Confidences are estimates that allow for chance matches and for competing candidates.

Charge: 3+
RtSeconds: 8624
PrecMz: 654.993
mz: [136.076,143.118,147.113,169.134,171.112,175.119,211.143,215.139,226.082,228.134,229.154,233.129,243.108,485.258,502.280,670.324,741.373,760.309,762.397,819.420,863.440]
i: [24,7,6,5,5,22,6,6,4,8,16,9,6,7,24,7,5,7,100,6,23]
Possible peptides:
1. NQDDSSLLNLTPYPMVR (prob. 0.90)
Modified residues: none
Calculated mass: 1961.9517 Da
Share of listed intensity explained: 76%
Cleavages seen: 6 of 16
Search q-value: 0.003
Protein: Regulator of G-protein signaling 7-binding protein (Rgs7bp, Q8BQP9)
Position in protein: 226-242
Residues the ladder does not order: N1-Q2, D3-L7, L8-L10, P12-Y13, P14-V16
Peak labels: immonium Y (136.076) | y1+ (175.119) | int(LT) (215.139) | b2-NH3+ (226.082) | int(LN) (228.134) | b2+ (243.108) | y4-NH3+ (485.258) | y4+ (502.280) | b7+ (760.309) | y6+ (762.397) | y7+ (863.440)

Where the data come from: Species sampled: Mus musculus. Protease for the digest: trypsin. Instrument: Q Exactive Plus.